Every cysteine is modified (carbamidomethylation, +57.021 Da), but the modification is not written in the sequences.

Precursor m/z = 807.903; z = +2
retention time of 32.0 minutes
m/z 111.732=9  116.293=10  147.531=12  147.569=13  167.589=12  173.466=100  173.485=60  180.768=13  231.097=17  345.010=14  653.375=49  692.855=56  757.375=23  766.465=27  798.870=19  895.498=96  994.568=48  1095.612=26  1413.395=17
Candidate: TESDSTVELHEVIR
Probability: 99%
Mods: none; Elemental formula: C67H111N19O27; Monoisotopic mass: 1613.7897 Da; Matched intensity: 55%; Cleavages seen: 7 of 13; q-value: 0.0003; Observed mass: 1613.791 Da; Order not fixed by the main ion series: S3-S5, H10-R14
Labelled peaks: 231.10 [b2], 653.38 [y5], 692.86 [y12²⁺], 757.38 [y13²⁺], 766.47 [y6], 895.50 [y7], 994.57 [y8], 1095.61 [y9]

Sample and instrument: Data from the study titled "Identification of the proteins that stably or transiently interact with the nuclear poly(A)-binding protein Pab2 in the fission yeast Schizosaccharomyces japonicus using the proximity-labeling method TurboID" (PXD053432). Organism: Schizosaccharomyces japonicus. Cells lysed in RIPA buffer; biotinylated proteins captured on streptavidin beads, trypsin-digested, desalted on SOLAµ plates; label-free nanoLC-MS/MS (Easy-nLC 1200, 60-min C18 gradient) on Orbitrap Fusion; MaxQuant search. Sample conditions: material: vegetative cells; genotype: Pab2-TurboID fusion; treatment: bait: Pab2-TurboID proximity labeling; extract: streptavidin enrichment of biotinylated proteins. For digestion, trypsin was used. Fragmentation by HCD; spectra measured on Orbitrap Fusion.